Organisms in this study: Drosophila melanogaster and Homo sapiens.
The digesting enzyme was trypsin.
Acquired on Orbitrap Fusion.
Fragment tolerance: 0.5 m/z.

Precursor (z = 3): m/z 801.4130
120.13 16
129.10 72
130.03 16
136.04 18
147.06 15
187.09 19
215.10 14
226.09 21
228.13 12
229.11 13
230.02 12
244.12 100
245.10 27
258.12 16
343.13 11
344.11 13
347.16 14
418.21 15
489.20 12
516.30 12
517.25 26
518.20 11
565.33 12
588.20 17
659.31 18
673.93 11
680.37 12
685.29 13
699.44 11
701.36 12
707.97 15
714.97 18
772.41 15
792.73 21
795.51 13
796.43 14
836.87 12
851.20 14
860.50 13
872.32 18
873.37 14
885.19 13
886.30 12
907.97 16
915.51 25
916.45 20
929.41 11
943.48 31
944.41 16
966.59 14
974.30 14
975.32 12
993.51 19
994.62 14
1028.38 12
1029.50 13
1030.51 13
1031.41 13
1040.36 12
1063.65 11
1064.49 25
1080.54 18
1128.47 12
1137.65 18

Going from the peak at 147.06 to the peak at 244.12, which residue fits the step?
Delta = 97.06; match: proline (P) (residue mass 97.05).

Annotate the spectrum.
147.06 → y1
244.12 → y2
343.13 → y3
685.29 → y7
714.97 → y15^2
772.41 → y16^2
836.87 → y17^2
872.32 → y18^2
907.97 → y19^2
943.48 → y20^2
1028.38 → y22^2
1137.65 → y24^2
347.16 → b3
418.21 → b4
517.25 → b5
588.20 → b6
659.31 → b7
974.30 → b10
1031.41 → b11
516.30 → b11^2
129.10 → y1-H2O
226.09 → y2-H2O
258.12 → b2-H2O
1128.47 → y11 or b24^2
795.51 → p-H2O^3
120.13 → F immonium
518.20 → b5 isotope

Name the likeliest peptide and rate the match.
KFAAVAAAEDGAATAEKDAAEAVPK (prob. 0.99)

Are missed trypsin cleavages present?
2, on the C-terminal side of K1 and K17.

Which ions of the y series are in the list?
y1, y2, y3, y7, y15, y16, y17, y18, y19, y20, y22 and y24.

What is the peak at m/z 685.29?
The peak at m/z 685.29 belongs to y7, i.e. the last 7 residues (AAEAVPK), charge 1+.

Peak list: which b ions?
b3, b4, b5, b6, b7, b10 and b11.